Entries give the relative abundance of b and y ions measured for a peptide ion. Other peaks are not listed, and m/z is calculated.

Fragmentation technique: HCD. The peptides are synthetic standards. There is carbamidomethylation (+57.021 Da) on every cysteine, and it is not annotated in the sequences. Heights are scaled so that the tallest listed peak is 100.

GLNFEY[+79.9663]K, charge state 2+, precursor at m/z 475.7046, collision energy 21
1) [780.296,100] [y5]
2) [666.253,49] [y4]
3) [390.652,46] [y5²⁺]
4) [171.113,43] [b2]
5) [519.185,29] [y3]
6) [285.156,17] [b3]
7) [390.142,15] [y2]
8) [147.113,6] [y1]
9) [447.194,5] [y6²⁺]
10) [432.224,4] [b4]
11) [333.630,1] [y4²⁺]

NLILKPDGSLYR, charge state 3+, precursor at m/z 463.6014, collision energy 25
1) [581.335,100] [y10²⁺]
2) [807.400,89] [y7]
3) [524.793,44] [y9²⁺]
4) [468.251,41] [y8²⁺]
5) [228.134,28] [b2]
6) [404.203,13] [y7²⁺]
7) [341.218,10] [b3]
8) [637.877,9] [y11²⁺]
9) [595.320,8] [y5]
10) [935.495,6] [y8]
11) [338.182,5] [y2]
12) [451.266,4] [y3]
13) [710.347,3] [y6]
14) [175.119,2] [y1]
15) [538.298,1] [y4]

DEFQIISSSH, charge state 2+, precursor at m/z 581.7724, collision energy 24
1) [530.257,100] [y5]
2) [643.341,80] [y6]
3) [245.077,72] [b2]
4) [417.173,64] [y4]
5) [459.738,44] [y8²⁺]
6) [520.204,42] [b4]
7) [771.400,36] [y7]
8) [633.288,30] [b5]
9) [392.145,27] [b3]
10) [918.468,25] [y8]
11) [330.141,15] [y3]
12) [156.077,13] [y1]
13) [243.109,7] [y2]
14) [746.372,6] [b6]
15) [386.203,5] [y7²⁺]
16) [833.404,2] [b7]

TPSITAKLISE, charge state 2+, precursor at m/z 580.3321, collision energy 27
1) [529.808,100] [y10²⁺]
2) [761.440,88] [y7]
3) [235.092,79] [y2]
4) [961.556,49] [y9]
5) [925.572,46] [b9]
6) [199.108,45] [b2]
7) [812.488,26] [b8]
8) [660.393,25] [y6]
9) [874.524,21] [y8]
10) [148.060,19] [y1]
11) [286.140,18] [b3]
12) [399.224,17] [b4]
13) [589.356,13] [y5]
14) [463.289,12] [b9²⁺]
15) [506.806,11] [b10²⁺]
16) [699.404,9] [b7]
17) [406.747,8] [b8²⁺]
18) [500.271,8] [b5]
19) [1012.604,8] [b10]
20) [348.177,6] [y3]
21) [461.261,3] [y4]
22) [481.282,3] [y9²⁺]
23) [1058.609,3] [y10]

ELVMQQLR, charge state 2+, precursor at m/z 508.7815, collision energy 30
1) [675.361,100] [y5]
2) [774.429,63] [y6]
3) [544.320,54] [y4]
4) [243.134,29] [b2]
5) [416.262,22] [y3]
6) [175.119,10] [y1]
7) [338.184,10] [y5²⁺]
8) [288.203,9] [y2]
9) [342.202,6] [b3]
10) [387.718,3] [y6²⁺]
11) [272.664,2] [y4²⁺]
12) [887.513,1] [y7]